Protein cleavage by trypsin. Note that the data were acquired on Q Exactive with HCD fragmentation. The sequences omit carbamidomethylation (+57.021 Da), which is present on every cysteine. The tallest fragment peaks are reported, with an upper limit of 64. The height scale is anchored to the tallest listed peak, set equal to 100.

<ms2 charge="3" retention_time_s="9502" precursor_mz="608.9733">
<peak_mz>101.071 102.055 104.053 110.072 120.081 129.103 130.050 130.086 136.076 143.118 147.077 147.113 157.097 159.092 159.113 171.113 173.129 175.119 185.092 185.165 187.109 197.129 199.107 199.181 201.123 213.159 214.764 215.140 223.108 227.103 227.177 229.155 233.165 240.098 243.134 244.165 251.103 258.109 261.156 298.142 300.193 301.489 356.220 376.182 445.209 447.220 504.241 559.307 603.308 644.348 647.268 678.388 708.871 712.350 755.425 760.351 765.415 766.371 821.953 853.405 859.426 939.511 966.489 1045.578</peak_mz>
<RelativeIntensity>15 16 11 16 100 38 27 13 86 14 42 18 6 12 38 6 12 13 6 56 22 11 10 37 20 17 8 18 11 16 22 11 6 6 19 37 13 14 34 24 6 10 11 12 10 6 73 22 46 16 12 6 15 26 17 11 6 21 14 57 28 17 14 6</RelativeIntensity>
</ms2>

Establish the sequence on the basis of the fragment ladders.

The precursor ion at m/z 608.9733 carries charge 3+, so its neutral mass is 1823.898 Da.

Series: y; read from: C-terminus; start: water plus a proton (19.018):
y1 147.113: +128.095 = K
y2 261.156: +114.043 = N
y3 376.182: +115.026 = D
y4 447.220: +71.038 = A
y5 504.241: +57.021 = G
y6 603.308: +99.067 = V
y7 766.371: +163.063 = Y
y8 853.405: +87.034 = S
y9 966.489: +113.084 = L/I
From the end of the y ladder to the whole peptide (MH+): 858.42 = unidentified residues

b ions in order from the N-terminus, measured from a proton (1.007):
b2 213.159: +212.152 = a gap (could be L/I + V, in either order)
b3 300.193: +87.034 = S
b ion 712.350: +412.157 = unidentified residues
b ion 859.426: +147.076 = F

These steps get as far as <gap 212.152>S<gap 412.157>FLSYVGADNK, leaving the gaps open. Each L may be isoleucine.

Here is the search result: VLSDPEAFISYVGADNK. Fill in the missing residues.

The gap of 212.152 is VL, calculated 212.152.
The gap of 412.157 is DPEA, calculated 412.159.
Its calculated mass is 1823.894 Da, and the precursor gives 1823.898.

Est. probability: 0.99
Fragment matches: E immonium = 102.055 | F immonium = 120.081 | y1-H2O = 129.103 | y1-NH3 = 130.086 | Y immonium = 136.076 | y1 = 147.113 | int VG = 157.097 | int LS-CO = 173.129 | a2 = 185.165 | int PE-CO = 199.107 | int LS = 201.123 | b2 = 213.159 | int SY-CO = 223.108 | int PE = 227.103 | int SY = 251.103 | y2 = 261.156 | int PEA = 298.142 | b3 = 300.193 | y3 = 376.182 | int PEAF = 445.209 | y4 = 447.220 | y5 = 504.241 | y6 = 603.308 | b7 = 712.350 | y7 = 766.371 | y8 = 853.405 | b8 = 859.426 | y9 = 966.489